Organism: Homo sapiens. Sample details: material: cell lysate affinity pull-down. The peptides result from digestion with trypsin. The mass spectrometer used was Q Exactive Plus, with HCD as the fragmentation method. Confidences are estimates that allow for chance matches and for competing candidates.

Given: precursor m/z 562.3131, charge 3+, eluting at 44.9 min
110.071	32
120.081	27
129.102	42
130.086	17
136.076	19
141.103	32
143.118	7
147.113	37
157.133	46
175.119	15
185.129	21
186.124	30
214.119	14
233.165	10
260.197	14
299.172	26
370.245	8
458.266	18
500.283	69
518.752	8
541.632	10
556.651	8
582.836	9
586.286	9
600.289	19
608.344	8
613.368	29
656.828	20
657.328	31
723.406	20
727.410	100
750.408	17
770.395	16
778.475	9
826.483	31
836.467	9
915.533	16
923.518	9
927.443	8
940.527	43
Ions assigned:
110.071: Imm-H
120.081: b2-H2O²⁺
129.102: y1-H2O
130.086: y1-NH3
136.076: Imm-Y
147.113: y1
260.197: y2
458.266: y7²⁺
518.752: b9²⁺
586.286: b5
600.289: b10²⁺
656.828: b11²⁺
657.328: b6
750.408: y13²⁺
770.395: b7
778.475: y6
915.533: y7
ID: K(+57.02)ADVDAIHEYLLLK
Match confidence: 45%
Could also be: (+57.02)-KADVDAIHEYLLLK [40%]
Precursor neutral mass: 1683.917 Da